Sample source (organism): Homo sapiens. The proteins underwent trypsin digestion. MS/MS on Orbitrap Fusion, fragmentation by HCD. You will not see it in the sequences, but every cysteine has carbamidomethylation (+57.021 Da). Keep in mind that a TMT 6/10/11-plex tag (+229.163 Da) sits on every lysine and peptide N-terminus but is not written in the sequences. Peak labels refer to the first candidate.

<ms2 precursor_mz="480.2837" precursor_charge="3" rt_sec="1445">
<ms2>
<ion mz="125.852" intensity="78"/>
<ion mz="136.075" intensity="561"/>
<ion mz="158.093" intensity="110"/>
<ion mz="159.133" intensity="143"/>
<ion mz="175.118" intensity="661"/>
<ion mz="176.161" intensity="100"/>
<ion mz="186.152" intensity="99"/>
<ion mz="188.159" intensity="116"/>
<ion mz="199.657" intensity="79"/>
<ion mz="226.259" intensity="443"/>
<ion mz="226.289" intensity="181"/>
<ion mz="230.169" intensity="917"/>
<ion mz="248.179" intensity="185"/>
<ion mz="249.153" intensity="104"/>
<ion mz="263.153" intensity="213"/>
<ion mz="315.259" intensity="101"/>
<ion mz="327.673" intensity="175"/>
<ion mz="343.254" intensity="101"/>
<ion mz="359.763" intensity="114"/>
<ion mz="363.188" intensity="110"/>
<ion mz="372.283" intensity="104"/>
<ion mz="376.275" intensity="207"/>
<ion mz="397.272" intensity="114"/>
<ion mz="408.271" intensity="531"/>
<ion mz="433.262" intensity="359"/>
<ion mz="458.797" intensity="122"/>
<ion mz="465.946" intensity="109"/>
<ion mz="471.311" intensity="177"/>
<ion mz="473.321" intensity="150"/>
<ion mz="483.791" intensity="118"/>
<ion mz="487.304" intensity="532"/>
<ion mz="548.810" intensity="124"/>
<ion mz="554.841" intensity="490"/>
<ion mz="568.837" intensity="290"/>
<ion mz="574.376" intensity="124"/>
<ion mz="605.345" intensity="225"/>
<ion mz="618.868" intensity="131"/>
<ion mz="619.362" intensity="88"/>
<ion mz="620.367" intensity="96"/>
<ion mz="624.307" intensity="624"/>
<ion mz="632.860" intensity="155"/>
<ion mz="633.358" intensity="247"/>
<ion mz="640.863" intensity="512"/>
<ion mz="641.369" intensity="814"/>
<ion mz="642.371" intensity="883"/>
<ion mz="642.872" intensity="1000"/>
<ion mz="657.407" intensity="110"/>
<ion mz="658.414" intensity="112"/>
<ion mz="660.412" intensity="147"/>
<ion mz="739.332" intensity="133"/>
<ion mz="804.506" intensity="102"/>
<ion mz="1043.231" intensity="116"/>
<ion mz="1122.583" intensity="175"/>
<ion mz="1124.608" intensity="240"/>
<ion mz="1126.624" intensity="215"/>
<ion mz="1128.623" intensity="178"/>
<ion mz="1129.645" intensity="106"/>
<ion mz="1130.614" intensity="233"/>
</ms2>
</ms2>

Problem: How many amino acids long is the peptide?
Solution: Peptide length = 8 residues.

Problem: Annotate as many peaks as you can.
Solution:
mz,ion
136.075,imm(Y)
158.093,y1-17
175.118,y1
230.169,tag ion
315.259,a1
343.254,b1
408.271,b3^2+
458.797,b4^2+
487.304,b5^2+
568.837,b6^2+
624.307,y5
632.860,b7^2+
739.332,y6

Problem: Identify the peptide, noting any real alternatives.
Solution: LKDTGYQR
ID confidence: very high
Alternative assignments: none found